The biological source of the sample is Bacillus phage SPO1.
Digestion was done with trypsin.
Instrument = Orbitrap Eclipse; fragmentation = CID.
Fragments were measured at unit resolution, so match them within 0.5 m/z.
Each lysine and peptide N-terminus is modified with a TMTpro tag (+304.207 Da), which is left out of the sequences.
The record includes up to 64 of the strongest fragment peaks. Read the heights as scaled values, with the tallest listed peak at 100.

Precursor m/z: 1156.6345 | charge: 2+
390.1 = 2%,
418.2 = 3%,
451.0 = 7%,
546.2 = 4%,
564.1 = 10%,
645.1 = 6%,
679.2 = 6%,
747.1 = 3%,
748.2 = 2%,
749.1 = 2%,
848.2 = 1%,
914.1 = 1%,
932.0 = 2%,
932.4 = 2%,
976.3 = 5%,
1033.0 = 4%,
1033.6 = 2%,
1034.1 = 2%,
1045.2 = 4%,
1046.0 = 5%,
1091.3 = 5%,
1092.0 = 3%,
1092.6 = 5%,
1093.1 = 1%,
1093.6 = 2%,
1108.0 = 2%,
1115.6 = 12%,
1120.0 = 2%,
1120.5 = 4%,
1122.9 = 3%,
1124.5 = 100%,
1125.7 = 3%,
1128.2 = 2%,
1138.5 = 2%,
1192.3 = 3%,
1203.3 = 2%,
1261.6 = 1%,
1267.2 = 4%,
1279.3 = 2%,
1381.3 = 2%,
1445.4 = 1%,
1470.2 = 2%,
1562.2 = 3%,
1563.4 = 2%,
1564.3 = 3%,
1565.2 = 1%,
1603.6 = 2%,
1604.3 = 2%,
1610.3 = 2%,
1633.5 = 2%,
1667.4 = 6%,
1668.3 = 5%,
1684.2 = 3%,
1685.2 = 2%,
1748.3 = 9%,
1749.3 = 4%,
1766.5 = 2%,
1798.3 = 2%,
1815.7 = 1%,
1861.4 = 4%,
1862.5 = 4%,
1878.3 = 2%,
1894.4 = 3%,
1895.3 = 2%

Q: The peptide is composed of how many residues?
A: Number of residues: 16.

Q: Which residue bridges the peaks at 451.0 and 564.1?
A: The spacing of 113.1 matches leucine or isoleucine (L/I), whose residue mass is 113.1.

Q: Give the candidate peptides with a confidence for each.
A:
  IQVGTEIM[Oxidation]SGPEADIK (confidence 0.99)

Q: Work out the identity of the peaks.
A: b1 at 418.2 | y1 at 451.0 | y2 at 564.1 | b3 at 645.1 | y3 at 679.2 | b6 at 932.4 | y6 at 976.3 | b7 at 1045.2 | y8 at 1120.5 | b8 at 1192.3 | b13 at 1633.5 | y14 at 1766.5

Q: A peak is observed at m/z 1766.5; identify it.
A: m/z 1766.5 is labelled y14, which refers to the last 14 residues (VGTEIMSGPEADIK), charge 1+.

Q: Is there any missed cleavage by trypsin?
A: No missed cleavages.